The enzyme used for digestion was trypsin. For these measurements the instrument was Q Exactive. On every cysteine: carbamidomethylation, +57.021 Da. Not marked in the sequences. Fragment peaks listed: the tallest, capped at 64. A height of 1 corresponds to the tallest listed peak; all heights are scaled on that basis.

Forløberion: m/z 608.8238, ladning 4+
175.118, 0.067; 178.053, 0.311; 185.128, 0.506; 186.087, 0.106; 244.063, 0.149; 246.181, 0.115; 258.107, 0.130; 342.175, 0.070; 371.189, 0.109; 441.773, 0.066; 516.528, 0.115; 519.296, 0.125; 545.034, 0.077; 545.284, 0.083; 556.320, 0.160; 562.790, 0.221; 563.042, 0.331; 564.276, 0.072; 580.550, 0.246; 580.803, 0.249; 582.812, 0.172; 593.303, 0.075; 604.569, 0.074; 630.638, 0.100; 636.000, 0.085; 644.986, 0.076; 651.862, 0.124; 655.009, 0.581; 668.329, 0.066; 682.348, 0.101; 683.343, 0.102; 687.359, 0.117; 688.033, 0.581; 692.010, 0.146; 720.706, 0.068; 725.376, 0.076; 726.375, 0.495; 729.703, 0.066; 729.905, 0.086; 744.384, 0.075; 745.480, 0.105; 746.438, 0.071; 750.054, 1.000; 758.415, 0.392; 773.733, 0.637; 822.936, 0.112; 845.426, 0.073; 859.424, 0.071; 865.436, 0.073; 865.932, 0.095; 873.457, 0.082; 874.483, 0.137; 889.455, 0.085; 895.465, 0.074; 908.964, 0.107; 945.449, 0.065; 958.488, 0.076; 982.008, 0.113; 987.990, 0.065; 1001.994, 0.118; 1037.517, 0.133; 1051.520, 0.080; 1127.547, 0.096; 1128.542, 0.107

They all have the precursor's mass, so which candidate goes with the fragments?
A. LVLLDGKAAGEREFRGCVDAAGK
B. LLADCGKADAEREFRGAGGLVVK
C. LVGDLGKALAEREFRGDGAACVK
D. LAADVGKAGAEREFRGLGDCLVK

D, peptide LAADVGKAGAEREFRGLGDCLVK. Matched fragment ions of the b and y series: 2 for A, 4 for B, 4 for C and 17 for D.

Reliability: 99%
Interpreted peaks: 185.128 b2+, 246.181 y2+, 258.107 int. AAD, 371.189 b4+, 519.296 y4+, 545.034 y20++++, 545.284 y20++++ isotope, 562.790 y21++++, 563.042 y21++++ isotope, 580.550 y22++++, 580.803 y22++++ isotope, 582.812 y10++, 593.303 y16+++, 604.569 precursor-NH3++++, 636.000 y17+++, 655.009 y18+++, 688.033 y19+++, 692.010 b20+++, 726.375 y20+++, 729.703 b21+++, 750.054 y21+++, 773.733 y22+++, 845.426 y15-NH3++, 889.455 y16++, 982.008 y18++, 1037.517 b20++